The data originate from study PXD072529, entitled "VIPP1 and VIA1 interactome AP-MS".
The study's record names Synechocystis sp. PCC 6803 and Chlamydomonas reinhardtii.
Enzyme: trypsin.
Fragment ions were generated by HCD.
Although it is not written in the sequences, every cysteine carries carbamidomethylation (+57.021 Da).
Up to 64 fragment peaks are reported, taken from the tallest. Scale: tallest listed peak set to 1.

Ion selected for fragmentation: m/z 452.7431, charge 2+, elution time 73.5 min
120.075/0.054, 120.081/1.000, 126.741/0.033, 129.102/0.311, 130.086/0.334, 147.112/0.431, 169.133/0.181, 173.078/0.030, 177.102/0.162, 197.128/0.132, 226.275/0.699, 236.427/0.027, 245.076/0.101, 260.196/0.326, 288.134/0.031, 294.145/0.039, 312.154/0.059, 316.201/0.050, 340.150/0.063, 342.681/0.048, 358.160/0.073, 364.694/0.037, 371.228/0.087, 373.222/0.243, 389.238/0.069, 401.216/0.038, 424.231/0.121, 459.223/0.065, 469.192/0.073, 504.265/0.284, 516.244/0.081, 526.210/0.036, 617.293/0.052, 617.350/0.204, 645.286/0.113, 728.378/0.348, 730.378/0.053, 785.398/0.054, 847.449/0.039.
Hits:
  GFT[Dehydrated]LDELK (probable)
Mods: dehydration on T3
Chemical formula: C42H65N9O13
Calculated monoisotopic mass: 903.4702 Da
Mass error: +1.6 ppm
Backbone bonds with an ion: 6 of 7
Source protein: 60S ribosomal protein L13 (CHLRE_14g630100v5, A8IUV7)
Measured neutral mass: 903.472 Da
Residues whose order the peaks leave open: F2-T3
Assignments: imm(F) (120.081), y1-H2O (129.102), y1-NH3 (130.086), y1 (147.112), int. T[Dehydrated]L-CO (169.133), a2 (177.102), int. T[Dehydrated]L (197.128), int. DE (245.076), y2 (260.196), b3 (288.134), int. T[Dehydrated]LD-H2O (294.145), int. T[Dehydrated]LD (312.154), int. LDE-H2O (340.150), int. LDE (358.160), y3-H2O (371.228), a4 (373.222), y3 (389.238), b4 (401.216), y7++ (424.231), int. FT[Dehydrated]LD (459.223), y4 (504.265), b5 (516.244), a6 (617.293), y5 (617.350), b6 (645.286), y7 (847.449)